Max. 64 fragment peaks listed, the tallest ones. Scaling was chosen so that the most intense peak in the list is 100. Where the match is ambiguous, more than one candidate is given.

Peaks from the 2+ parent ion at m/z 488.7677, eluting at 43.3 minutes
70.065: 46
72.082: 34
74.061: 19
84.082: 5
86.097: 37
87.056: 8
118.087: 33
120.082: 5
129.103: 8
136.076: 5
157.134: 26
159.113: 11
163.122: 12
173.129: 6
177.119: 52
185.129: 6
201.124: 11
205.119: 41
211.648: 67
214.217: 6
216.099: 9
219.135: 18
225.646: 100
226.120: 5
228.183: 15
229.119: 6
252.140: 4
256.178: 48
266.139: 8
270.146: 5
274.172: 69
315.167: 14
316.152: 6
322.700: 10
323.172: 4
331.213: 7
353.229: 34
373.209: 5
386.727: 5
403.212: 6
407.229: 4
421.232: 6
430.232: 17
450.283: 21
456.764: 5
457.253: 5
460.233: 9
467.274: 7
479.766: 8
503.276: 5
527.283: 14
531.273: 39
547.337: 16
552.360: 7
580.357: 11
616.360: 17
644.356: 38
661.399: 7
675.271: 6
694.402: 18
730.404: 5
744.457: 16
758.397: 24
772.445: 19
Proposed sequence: RVM(+15.99)GALNTV (99%)
Calculated mass: 975.5172 Da | Mass error: +3.8 ppm | Matched intensity: 40% | Backbone bonds with an ion: 7 of 8 | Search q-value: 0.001 | Species: Homo sapiens | Residues whose order the peaks leave open: R1-V2
Fragment matches: 118.087 (y1 +V), 219.135 (y2 +T), 256.178 (b2 +RV), 403.212 (b3 +M(+15.99)), 460.233 (b4 +G), 531.273 (b5 +A), 266.139 (b5^2), 644.356 (b6 +L), 758.397 (b7 +N), 430.232 (b8^2 +T), 201.124 (y2-18), 315.167 (y3-18), 316.152 (y3-17), 467.274 (b5-64), 580.357 (b6-64), 694.402 (b7-64), 228.183 (a2), 503.276 (a5), 616.360 (a6), 730.404 (a7), 479.766 (parent-18^2), 72.082 (imm V), 74.061 (imm T), 86.097 (imm L/I), 87.056 (imm N)
Probable co-eluting peptide: RVPPPPQSV (2+, m/z 488.78): 205.119 (y2), 353.229 (b3), 450.283 (b4), 527.283 (y5), 547.337 (b5), 772.445 (b7)

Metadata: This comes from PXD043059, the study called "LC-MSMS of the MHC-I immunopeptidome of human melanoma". The sample under study is from Homo sapiens. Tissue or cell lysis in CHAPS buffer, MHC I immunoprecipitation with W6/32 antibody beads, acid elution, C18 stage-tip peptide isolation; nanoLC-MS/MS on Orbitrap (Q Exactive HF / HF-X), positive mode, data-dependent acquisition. Sample conditions: extract: MHC class I immunoprecipitated peptides. The samples were not digested with a protease.